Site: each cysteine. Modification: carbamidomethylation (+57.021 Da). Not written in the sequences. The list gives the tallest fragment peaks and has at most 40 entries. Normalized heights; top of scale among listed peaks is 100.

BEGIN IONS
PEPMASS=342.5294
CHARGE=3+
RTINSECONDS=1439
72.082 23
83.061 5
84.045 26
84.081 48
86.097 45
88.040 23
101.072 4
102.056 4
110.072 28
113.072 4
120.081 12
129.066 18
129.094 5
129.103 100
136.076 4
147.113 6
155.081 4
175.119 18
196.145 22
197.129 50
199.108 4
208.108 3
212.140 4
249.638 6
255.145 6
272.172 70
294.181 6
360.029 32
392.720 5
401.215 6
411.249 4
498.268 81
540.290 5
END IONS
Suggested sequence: QIGTKPEPR - 99%
Chemical formula: C44H76N14O14 | Calculated mass: 1024.5665 Da | Backbone bonds with an ion: 5 of 8 | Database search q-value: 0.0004 | Organism: Plasmodium berghei | Measured neutral mass: 1024.566 Da | Order not fixed by the main ion series: Q1-I2, G3-K5
Peaks accounted for: 175.119: y1, 272.172: y2, 401.215: y3, 498.268: y4, 249.638: y4(2+), 392.720: y7(2+), 255.145: y2-17, 101.072: a1, 84.045: imm E-18, 84.081: imm K-17, 86.097: imm L/I, 102.056: imm E

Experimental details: The protein sample was treated with trypsin for digestion. Instrument used: Q Exactive Plus.